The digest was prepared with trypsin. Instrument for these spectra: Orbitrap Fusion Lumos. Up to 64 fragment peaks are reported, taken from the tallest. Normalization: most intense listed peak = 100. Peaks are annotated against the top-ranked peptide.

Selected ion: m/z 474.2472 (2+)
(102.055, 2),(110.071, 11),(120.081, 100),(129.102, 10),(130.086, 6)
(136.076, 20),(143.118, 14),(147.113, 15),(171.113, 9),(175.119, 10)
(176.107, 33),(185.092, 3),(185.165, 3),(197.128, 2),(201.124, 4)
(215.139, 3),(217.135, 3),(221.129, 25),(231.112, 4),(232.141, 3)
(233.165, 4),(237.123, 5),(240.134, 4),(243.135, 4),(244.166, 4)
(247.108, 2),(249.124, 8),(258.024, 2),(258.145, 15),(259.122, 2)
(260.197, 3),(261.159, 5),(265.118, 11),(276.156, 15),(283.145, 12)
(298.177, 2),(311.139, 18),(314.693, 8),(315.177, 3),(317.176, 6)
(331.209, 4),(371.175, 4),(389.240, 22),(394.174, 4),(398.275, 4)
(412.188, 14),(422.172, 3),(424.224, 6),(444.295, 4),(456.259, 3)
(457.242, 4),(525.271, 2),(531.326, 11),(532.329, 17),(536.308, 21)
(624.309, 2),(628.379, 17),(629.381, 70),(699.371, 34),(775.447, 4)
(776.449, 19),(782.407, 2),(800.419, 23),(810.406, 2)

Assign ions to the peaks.
102.055  Imm-E
120.081  Imm-F
129.102  y1-H2O
130.086  y1-NH3
136.076  Imm-Y
147.113  y1
215.139  internal-LE-CO
221.129  a2
231.112  b2-H2O
233.165  internal-FL-CO
237.123  internal-TY-CO
243.135  internal-LE
247.108  internal-TY-H2O
249.124  b2
258.145  y2-H2O
261.159  internal-FL
265.118  internal-TY
276.156  y2
283.145  internal-YF-CO
311.139  internal-YF
389.240  y3
394.174  b3-H2O
412.188  b3
424.224  internal-YFL
525.271  internal-TYFL
536.308  y4
699.371  y5
782.407  y6-H2O
800.419  y6

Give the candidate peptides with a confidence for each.
1. FTYFLEK (confidence 0.99)

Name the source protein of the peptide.
DUF4200 domain-containing protein (g.14110, A0A1B6FHF4, Cuerna arida), residues 147 to 153.

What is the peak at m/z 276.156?
m/z 276.156 is identified as y2, representing the last 2 residues (EK), charge 1+.

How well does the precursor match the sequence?
We calculate m/z 474.2473, so the error is -0.2 ppm.